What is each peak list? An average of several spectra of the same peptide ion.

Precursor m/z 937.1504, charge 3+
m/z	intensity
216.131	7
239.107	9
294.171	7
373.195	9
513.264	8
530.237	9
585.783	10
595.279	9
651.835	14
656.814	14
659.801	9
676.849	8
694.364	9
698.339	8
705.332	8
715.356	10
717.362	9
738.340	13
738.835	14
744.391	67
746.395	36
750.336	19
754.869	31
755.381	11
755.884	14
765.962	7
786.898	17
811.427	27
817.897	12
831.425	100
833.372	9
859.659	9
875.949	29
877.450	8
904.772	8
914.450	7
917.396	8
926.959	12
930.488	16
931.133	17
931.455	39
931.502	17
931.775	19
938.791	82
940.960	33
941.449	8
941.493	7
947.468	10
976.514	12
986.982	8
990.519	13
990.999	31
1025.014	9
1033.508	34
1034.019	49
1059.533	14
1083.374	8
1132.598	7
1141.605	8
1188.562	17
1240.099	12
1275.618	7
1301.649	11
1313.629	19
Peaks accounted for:
y7 744.391
y8 +S 831.425
y9 +V 930.488
y10 +E 1059.533
y11 +E 1188.562
y12 +I 1301.649
y13++ +Q 715.356
b5 530.237
b9 976.514
b14++ 754.869
b15++ +I 811.427
b16++ +E 875.949
b19++ +EVS 1033.508
y11-H2O++ 585.783
y19-NH3++ 1034.019
b19-NH3++ 1025.014
parent-H2O+++ 931.133
parent-NH3+++ 931.455
internal PSQVT 513.264
b14++ isotope 755.381
b14++ 2nd isotope 755.884
y9 isotope 931.502
parent-NH3+++ isotope 931.775
Peptide call: TAELDPVLHSIGFQIEEVSPSQVTGR
Posterior probability: 0.90
Formula: C123H197N33O42; Explained intensity: 51%; Order not fixed by the main ion series: T1-D5, P6-H9, S10-F13, P20-R26

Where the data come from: Sample source (organism): Zea mays. Note that fragmentation was by CID.